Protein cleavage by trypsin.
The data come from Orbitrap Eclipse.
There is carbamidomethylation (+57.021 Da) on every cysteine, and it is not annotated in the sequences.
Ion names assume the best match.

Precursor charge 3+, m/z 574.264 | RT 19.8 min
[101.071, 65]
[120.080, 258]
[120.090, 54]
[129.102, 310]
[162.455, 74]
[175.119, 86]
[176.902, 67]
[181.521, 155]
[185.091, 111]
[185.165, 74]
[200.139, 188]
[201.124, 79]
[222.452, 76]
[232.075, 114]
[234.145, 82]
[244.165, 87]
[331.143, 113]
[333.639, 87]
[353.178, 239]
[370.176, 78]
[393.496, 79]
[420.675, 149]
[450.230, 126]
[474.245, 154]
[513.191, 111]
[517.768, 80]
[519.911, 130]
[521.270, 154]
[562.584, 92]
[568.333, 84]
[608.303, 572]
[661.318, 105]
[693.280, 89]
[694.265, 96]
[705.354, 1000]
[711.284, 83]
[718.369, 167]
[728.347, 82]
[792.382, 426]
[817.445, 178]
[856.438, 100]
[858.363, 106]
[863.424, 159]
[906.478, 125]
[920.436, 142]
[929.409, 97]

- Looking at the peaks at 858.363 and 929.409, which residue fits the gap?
  It works out to 71.046, which fits alanine (A) (residue mass 71.037).

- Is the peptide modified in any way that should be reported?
  Modifications to report: none.

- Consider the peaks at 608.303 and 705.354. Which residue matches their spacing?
  A difference of 97.051 is observed; it matches proline (P), residue mass 97.053.

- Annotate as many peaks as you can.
  y1: 175.119
y4: 450.230
y5: 521.270
y6: 608.303
y7: 705.354
y7++: 353.178
y8: 792.382
y9: 863.424
b4: 513.191
b6: 711.284
b7: 858.363
b8: 929.409
b6-H2O: 693.280
b6-NH3: 694.265
b7-H2O++: 420.675
a1: 101.071
internal-SP: 185.091
F immonium: 120.080

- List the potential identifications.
  QSHCPTFASPSASSTR
Confidence: confident